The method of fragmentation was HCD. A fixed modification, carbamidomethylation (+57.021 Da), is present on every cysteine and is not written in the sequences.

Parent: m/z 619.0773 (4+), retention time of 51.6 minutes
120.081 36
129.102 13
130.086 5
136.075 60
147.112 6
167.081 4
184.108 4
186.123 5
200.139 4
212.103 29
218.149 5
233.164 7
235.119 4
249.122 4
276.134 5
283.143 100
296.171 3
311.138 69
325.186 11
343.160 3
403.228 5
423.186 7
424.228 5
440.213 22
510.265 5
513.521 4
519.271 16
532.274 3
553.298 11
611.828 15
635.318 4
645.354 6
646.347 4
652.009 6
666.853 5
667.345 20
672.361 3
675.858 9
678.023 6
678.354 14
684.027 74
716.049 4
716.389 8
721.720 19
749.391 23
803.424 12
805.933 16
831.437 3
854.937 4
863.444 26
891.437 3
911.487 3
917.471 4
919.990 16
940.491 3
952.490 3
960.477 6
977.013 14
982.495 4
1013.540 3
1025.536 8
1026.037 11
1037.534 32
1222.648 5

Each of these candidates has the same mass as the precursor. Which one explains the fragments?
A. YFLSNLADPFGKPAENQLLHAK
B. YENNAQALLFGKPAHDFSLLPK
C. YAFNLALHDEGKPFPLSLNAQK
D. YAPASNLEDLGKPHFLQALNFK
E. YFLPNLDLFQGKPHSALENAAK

Pick E, YFLPNLDLFQGKPHSALENAAK.

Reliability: confident, 99%
Peak annotations:
| m/z | ion |
|---|---|
| 120.08 | imm F |
| 129.10 | y(1)-H2O |
| 130.09 | y(1)-NH3 |
| 136.08 | imm Y |
| 147.11 | y(1) |
| 184.11 | internal-PN-CO |
| 186.12 | internal-GK |
| 200.14 | y(2)-H2O |
| 212.10 | internal-PN |
| 218.15 | y(2) |
| 235.12 | internal-PH |
| 276.13 | internal-FQ |
| 283.14 | a(2) |
| 311.14 | b(2) |
| 325.19 | internal-LPN |
| 343.16 | internal-NLD |
| 403.23 | y(4) |
| 440.21 | internal-PNLD |
| 510.27 | y(10)-H2O++ |
| 519.27 | y(10)++ |
| 532.27 | y(5) |
| 553.30 | internal-PNLDL |
| 611.83 | y(12)++ |
| 635.32 | b(5) |
| 645.35 | y(6) |
| 666.85 | y(13)-H2O++ |
| 667.35 | y(13)-NH3++ |
| 675.86 | y(13)++ |
| 684.03 | y(19)+++ |
| 716.39 | y(7) |
| 721.72 | y(20)+++ |
| 749.39 | y(14)++ |
| 803.42 | y(8) |
| 805.93 | y(15)++ |
| 854.94 | y(16)-NH3++ |
| 919.99 | y(17)++ |
| 940.49 | y(9) |
| 977.01 | y(18)++ |
| 1025.54 | y(19)++ |
| 1026.04 | y(19)++ isotope |
| 1037.53 | y(10) |
| 1222.65 | y(12) |